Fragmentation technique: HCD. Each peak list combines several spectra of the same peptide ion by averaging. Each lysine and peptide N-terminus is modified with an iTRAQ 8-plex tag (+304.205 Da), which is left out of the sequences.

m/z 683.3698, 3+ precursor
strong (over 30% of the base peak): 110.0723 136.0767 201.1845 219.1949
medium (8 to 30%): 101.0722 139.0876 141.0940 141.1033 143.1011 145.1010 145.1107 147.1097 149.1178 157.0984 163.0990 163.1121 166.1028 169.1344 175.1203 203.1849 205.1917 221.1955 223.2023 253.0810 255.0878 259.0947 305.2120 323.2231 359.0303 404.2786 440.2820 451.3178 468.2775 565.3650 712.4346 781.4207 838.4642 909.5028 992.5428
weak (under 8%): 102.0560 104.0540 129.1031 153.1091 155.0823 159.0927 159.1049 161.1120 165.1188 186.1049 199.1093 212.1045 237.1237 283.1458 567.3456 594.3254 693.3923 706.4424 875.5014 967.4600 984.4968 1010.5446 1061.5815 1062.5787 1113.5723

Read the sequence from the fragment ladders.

The precursor is at m/z 683.3698, its charge is 3+, and its neutral mass is 2047.088 Da.

y ions read from the C-terminal end; the starting point is water plus a proton (19.018):
y1 451.3178: +432.3000 = K(+304.21)
y2 565.3650: +114.0472 = N
y3 712.4346: +147.0696 = F
y4 875.5014: +163.0668 = Y
MH+ - last y ion: 1172.59 = an open gap

Beginning at a proton (1.007), read the b ions from the N-terminus:
b1 468.2775: +467.2702 = Y with the terminal +304.21
b2 567.3456: +99.0681 = V
b 838.4642: +271.1186 = a gap that fits D + R (order open)
b 909.5028: +71.0386 = A
b 1010.5446: +101.0418 = T

The complement of y 875.5014 lies 163.06 from b 1010.5446: Y

That gives YV{271.1186}ATYYFNK; these steps do not settle the rest.

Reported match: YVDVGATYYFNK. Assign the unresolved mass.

271.1186: DVG, 271.117 by calculation
Calculated mass 2047.088 Da; observed 2047.088 Da.

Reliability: high
Peaks accounted for: y1 451.3178, y2 565.3650, y3 712.4346, y4 875.5014, b1 468.2775, b2 567.3456, b5 838.4642, b6 909.5028, b7 1010.5446, b7-18 992.5428, a1 440.2820, imm(Y) 136.0767, intact tag 305.2120